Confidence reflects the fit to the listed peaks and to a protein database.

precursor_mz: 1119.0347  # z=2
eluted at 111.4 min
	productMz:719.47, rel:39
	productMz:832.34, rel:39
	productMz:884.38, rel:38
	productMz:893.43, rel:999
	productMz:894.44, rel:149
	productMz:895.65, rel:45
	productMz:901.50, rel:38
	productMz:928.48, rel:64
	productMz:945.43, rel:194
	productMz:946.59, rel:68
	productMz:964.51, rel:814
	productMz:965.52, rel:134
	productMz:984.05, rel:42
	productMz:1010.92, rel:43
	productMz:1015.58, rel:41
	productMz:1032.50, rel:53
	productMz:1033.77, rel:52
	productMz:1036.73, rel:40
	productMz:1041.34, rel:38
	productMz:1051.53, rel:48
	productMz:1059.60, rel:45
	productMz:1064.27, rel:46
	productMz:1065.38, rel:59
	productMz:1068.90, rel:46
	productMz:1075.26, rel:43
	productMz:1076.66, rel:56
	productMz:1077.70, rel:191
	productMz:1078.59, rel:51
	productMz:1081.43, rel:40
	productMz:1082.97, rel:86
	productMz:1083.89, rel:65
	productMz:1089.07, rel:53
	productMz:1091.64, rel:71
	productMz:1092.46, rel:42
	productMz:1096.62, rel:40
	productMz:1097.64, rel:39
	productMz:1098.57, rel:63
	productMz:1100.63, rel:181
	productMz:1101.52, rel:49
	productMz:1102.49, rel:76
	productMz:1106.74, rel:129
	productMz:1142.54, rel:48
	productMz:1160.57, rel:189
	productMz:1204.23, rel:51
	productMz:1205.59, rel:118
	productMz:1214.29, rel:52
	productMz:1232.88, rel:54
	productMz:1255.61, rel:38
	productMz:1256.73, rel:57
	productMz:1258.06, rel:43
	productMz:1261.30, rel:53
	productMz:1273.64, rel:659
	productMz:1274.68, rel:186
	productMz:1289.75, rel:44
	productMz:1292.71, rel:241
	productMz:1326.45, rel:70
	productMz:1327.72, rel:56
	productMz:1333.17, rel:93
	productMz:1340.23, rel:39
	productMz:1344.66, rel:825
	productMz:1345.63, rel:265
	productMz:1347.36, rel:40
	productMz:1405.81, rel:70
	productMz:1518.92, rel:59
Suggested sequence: NEQM[Oxidation]AELLSGALAPETLAESF (confidence 0.90)
Modifications: oxidation on M4
Elemental formula: C96H153N23O36S
Calculated monoisotopic mass: 2236.0569 Da
Bonds covered: 7 of 20
Source protein: ATP synthase subunit delta (atpH, P0ABA5)
Protein positions: 41-61
Observed mass: 2236.055 Da
Termini: one end was not made by the enzyme
Stretches of unproven order: N1-E6, G10-A11, P14-F21
Matched peaks:
832.34 b7
893.43 y8
894.44 y8 isotope
928.48 b8-NH3
945.43 b8
946.59 b8 isotope
964.51 y9
965.52 y9 isotope
1015.58 b9-NH3
1032.50 b9
1059.60 y10-H2O
1077.70 y10
1078.59 y10 isotope
1142.54 b11-H2O
1160.57 b11
1205.59 y12
1255.61 b12-H2O
1273.64 b12
1292.71 y13
1327.72 b13-NH3
1344.66 b13
1345.63 b13 isotope
1405.81 y14
1518.92 y15

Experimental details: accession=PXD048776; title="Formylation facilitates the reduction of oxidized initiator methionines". The origin of the sample is Escherichia coli. Sample conditions: method: C18 nanoLC, Orbitrap Fusion Lumos, positive mode, DDA CID. For digestion, trypsin was used. Peptide fragmentation: CID. Fragment m/z values are accurate only to about 0.5.